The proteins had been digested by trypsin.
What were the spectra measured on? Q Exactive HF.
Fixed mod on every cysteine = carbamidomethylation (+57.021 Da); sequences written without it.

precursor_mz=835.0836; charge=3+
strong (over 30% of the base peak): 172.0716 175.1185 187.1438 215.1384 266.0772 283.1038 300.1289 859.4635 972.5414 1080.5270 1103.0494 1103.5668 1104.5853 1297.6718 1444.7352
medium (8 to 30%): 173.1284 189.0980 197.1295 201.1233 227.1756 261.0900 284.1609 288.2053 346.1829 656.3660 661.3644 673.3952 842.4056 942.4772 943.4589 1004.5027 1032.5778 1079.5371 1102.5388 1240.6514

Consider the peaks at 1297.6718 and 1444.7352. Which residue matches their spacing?
Spacing 147.0634 -> phenylalanine (F), residue mass 147.0684.

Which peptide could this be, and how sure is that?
{"NGQPVSFTDIFGHMIGETLLGNR": 0.99}

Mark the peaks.
b_2	172.0716
y_1	175.1185
int(TL-CO)	187.1438
int(PV)	197.1295
int(TL)	215.1384
int(LL)	227.1756
b_3-NH3	283.1038
int(PVS)	284.1609
b_3	300.1289
y_3	346.1829
y_6-NH3	656.3660
y_6	673.3952
b_16-H2O^2	842.4056
y_8	859.4635
y_9	972.5414
y_18^2	1004.5027
b_20^2	1079.5371
y_11	1240.6514
y_12	1297.6718
y_13	1444.7352

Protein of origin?
Phospholipase A2 (DPMN_033709, A0A9D4M668), residues 289 to 311.